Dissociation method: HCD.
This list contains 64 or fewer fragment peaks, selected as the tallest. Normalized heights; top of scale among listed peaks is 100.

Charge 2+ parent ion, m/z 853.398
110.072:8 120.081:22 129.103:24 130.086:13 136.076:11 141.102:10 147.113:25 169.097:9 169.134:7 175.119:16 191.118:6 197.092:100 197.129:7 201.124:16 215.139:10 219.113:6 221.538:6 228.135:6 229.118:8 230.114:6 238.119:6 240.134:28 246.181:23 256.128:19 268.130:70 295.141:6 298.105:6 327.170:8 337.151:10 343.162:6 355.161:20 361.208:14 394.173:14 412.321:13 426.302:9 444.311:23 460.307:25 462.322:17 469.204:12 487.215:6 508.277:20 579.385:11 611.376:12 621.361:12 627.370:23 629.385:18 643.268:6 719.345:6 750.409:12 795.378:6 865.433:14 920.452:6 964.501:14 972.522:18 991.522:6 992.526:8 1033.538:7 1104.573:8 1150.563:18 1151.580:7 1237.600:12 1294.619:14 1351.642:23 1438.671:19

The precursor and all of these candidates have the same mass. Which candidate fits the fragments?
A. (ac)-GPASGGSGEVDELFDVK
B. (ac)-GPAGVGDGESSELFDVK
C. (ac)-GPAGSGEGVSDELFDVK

(ac)-GPASGGSGEVDELFDVK, listed as A. The b and y ion matches total 17 for A, 9 for B and 13 for C.

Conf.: high
Identified fragments:
120.08	immonium F
129.10	y1-H2O
130.09	y1-NH3
147.11	y1
169.10	a2
197.09	b2
201.12	internal-EV-CO
229.12	internal-EV
238.12	internal-PAS-H2O
240.13	a3
246.18	y2
256.13	internal-PAS
268.13	b3
337.15	b4-H2O
355.16	b4
361.21	y3
394.17	b5-H2O
469.20	b6
508.28	y4
621.36	y5
750.41	y6
795.38	y16-NH3^2
865.43	y7
964.50	y8
1150.56	y10
1237.60	y11
1294.62	y12
1351.64	y13
1438.67	y14